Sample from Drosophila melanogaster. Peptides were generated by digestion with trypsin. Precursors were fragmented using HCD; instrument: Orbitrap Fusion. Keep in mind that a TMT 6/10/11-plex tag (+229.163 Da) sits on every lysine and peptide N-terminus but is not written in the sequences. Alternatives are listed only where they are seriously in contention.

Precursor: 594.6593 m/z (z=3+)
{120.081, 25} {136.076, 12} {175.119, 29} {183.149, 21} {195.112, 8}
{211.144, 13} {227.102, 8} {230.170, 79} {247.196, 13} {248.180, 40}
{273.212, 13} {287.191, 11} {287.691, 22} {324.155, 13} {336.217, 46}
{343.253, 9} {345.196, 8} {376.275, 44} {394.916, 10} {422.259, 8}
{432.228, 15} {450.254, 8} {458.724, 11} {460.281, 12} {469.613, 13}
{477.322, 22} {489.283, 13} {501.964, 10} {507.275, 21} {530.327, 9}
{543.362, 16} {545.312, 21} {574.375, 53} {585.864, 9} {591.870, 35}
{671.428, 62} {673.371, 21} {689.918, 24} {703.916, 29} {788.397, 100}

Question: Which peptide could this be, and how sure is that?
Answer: DSLQDPPEPPTK - near certain

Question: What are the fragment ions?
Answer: int. PP 195.112 | int. PE 227.102 | whole tag 230.170 | y3++ 287.691 | int. PPE 324.155 | y4++ 336.217 | b1 345.196 | y1 376.275 | b2 432.228 | y2 477.322 | b3 545.312 | y3 574.375 | y4 671.428 | b4 673.371 | b5 788.397

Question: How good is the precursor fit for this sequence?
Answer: Compared with the calculated m/z (594.6610), the error amounts to -2.9 ppm.

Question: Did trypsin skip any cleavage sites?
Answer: Missed cleavages: none.

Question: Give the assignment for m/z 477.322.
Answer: m/z 477.322 is assigned as y2, that is, the last 2 residues (TK), charge 1+.

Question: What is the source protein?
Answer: AT25567p (Dmel\CG6607, Q9VC66), residues 298 to 309.